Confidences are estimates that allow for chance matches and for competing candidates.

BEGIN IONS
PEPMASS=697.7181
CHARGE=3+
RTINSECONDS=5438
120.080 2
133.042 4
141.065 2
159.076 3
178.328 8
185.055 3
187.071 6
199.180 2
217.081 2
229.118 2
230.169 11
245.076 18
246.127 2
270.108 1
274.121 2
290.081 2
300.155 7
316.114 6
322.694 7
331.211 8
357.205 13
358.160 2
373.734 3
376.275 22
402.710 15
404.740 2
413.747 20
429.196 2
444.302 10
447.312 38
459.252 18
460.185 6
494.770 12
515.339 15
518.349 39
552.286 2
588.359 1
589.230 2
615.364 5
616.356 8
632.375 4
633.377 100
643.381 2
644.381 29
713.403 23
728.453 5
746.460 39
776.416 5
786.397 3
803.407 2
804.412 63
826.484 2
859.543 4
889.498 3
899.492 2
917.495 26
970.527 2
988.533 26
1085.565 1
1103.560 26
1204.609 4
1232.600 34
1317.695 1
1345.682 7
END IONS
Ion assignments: immonium C(cam) at 133.04; int AD-CO at 159.08; int AD at 187.07; int DE-CO at 217.08; intact tag at 230.17; int DE at 245.08; int C[+57.0215]L-CO at 246.13; int C[+57.0215]L at 274.12; int EC[+57.0215] at 290.08; int LAD at 300.16; int ADE at 316.11; int DEL at 358.16; y1 at 376.28; int LADE at 429.20; b2 at 444.30; y2 at 447.31; int C[+57.0215]LAD at 460.19; b3 at 515.34; y3 at 518.35; y4-NH3 at 615.36; b4 at 644.38; y5-NH3 at 728.45; a5 at 776.42; b5-H2O at 786.40; b5 at 804.41; a6 at 889.50; b6-H2O at 899.49; b6 at 917.50; b7-H2O at 970.53; b7 at 988.53; b8 at 1103.56; a9 at 1204.61; b9 at 1232.60; a10 at 1317.70; b10 at 1345.68
Peptide matches:
1. [+229.1629]-TIAEC[+57.0215]LADELINAAK[+229.1629] at M+1 [fairly high, 90%]
Monoisotopic mass: 2089.1495 Da
Explained intensity: 59%
Bond coverage: 12 of 14
Measured neutral mass: 2090.132 Da (M+1 peak)
Residues the ladder does not order: T1-I2, I11-N12

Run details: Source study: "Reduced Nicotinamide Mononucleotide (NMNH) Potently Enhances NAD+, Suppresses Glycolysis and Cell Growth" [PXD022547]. The sample comes from Homo sapiens. Experimental condition: material: cultured cells. The proteins were cleaved with trypsin. Note that the data were acquired on Orbitrap Fusion Lumos with HCD fragmentation.